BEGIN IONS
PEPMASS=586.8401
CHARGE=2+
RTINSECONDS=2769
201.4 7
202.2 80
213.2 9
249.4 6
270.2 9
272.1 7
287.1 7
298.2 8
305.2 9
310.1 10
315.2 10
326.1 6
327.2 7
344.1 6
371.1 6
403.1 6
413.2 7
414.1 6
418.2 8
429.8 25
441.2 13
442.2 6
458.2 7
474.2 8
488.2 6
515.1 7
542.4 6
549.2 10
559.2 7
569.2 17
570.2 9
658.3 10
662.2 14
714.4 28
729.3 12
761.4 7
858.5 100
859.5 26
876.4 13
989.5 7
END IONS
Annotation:
b2: 202.2
b3-17: 298.2
y3: 305.2
b3: 315.2
y4: 418.2
y8(2+): 429.8
y5: 549.2
y6: 662.2
y7: 761.4
y8: 858.5
y8+i: 859.5
Ranked matches: {"SNIPVLMISAK": 0.99}
Precursor error: +1.8 ppm
Intensity explained: 54%
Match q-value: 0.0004
Protein match: Uncharacterized transcriptional regulatory protein YcbL (ycbL, P42244)
Species: Bacillus subtilis
Neutral mass: 1171.666 Da

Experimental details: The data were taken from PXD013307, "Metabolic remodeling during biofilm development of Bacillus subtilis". Species: Bacillus subtilis subsp. subtilis NCIB 3610 = ATCC 6051 = DSM 10. Experimental condition: strain: NCIB 3610; material: pellicle biofilm cells; time: 32 h. Cleaved with trypsin. Fragmented by HCD. Low-resolution MS/MS; allow 0.5 m/z on fragment masses.